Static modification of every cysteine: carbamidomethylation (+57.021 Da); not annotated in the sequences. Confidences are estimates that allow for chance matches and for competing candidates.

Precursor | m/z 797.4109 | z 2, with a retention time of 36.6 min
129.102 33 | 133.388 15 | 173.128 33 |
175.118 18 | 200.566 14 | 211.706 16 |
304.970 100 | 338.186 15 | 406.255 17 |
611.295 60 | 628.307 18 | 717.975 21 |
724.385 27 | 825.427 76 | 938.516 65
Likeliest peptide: TVGFNHLTLGHNQR
Match probability: 0.90
Monoisotopic mass: 1592.8172 Da; Mass error: -6.2 ppm; Cleavages seen: 5 of 13; Measured neutral mass: 1592.807 Da; Order not shown by the fragments: T1-H6, G10-Q13
Peak annotations:
mz,ion
173.128,a2
175.118,y1
611.295,y5
724.385,y6
825.427,y7
938.516,y8

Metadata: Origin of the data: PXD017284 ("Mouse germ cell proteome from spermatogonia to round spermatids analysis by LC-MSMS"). Sample species: Mus musculus. Cleaved with trypsin. Tandem mass spectra were obtained on Q Exactive HF by means of HCD fragmentation.